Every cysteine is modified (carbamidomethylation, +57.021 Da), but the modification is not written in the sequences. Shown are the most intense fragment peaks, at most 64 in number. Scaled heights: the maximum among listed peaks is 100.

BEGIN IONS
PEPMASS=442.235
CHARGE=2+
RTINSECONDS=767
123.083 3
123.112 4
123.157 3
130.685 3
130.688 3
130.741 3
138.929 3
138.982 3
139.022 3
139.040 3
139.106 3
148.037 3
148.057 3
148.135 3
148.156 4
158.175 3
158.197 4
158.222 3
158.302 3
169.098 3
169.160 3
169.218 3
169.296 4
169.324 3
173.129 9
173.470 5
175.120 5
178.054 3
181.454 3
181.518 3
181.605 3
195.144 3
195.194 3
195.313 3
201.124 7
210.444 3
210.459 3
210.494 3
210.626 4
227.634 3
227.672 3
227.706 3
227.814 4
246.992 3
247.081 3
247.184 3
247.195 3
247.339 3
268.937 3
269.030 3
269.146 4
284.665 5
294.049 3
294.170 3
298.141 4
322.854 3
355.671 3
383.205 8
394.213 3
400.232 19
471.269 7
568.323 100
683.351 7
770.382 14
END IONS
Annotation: y1+ +R (175.120); y3+ +PQ (400.232); y4+ +A (471.269); y5+ +P (568.323); y5++ (284.665); y6+ +D (683.351); y7+ +S (770.382); b2+ +IS (201.124); y3-NH3+ (383.205); b3-H2O+ (298.141); a2+ (173.129); internal PA (169.098); internal PAPQ (394.213)
Best match: ISDPAPQR, 99%
Theoretical neutral mass: 882.4559 Da; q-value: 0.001; Neutral mass: 882.455 Da; Specificity: one end was not made by the enzyme

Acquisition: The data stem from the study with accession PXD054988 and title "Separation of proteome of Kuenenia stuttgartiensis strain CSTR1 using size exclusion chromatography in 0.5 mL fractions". Source organism: Candidatus Kuenenia stuttgartensis. Recorded for this sample: run type: fraction series; strain: CSTR1; material: cell extract; extract: size exclusion fraction F18 (0.5 mL); fraction: F18. Enzymatic digestion was performed using trypsin. Note that the data were acquired on Orbitrap Fusion with HCD fragmentation.